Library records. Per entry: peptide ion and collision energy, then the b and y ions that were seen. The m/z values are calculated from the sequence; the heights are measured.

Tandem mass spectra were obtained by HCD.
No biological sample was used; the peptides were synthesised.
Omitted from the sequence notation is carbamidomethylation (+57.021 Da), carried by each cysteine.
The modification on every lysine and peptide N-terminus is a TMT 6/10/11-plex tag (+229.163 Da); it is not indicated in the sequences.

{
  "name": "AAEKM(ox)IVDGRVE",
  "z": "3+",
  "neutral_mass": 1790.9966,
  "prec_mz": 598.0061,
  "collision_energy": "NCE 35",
  "data": [[148.060, 60, "y1"], [247.129, 80, "y2"], [301.207, 80, "b1"], [372.244, 40, "b2"], [429.776, 100, "b4++"], [460.251, 1000, "y4"], [503.294, 80, "b5++"], [559.836, 60, "b6++"], [575.278, 40, "y5"], [609.370, 50, "b7++"], [646.366, 20, "y9++"], [666.883, 190, "b8++"], [674.347, 40, "y6"], [695.394, 10, "b9++"], [746.406, 10, "y11++"]]
}

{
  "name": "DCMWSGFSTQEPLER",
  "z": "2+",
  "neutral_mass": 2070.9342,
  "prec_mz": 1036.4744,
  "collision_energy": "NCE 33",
  "data": [[175.119, 530, "y1"], [304.162, 40, "y2"], [345.197, 500, "b1"], [505.228, 350, "b2"], [514.298, 1000, "y4"], [636.268, 360, "b3"], [643.341, 110, "y5"], [771.400, 70, "y6"], [822.348, 350, "b4"], [872.447, 90, "y7"], [909.380, 220, "b5"], [959.479, 170, "y8"], [966.401, 160, "b6"], [1106.548, 80, "y9"], [1113.469, 190, "b7"], [1163.569, 180, "y10"], [1200.502, 80, "b8"], [1250.601, 280, "y11"], [1301.549, 60, "b9"], [1429.608, 60, "b10"], [1436.680, 140, "y12"], [1558.650, 170, "b11"], [1567.721, 40, "y13"], [1727.752, 80, "y14"]]
}

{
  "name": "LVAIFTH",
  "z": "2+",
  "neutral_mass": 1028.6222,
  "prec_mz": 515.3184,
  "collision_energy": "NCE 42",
  "data": [[156.077, 900, "y1"], [257.124, 150, "y2"], [343.254, 320, "b1"], [404.193, 30, "y3"], [442.323, 400, "b2"], [513.360, 1000, "b3"], [626.444, 460, "b4"], [773.512, 100, "b5"]]
}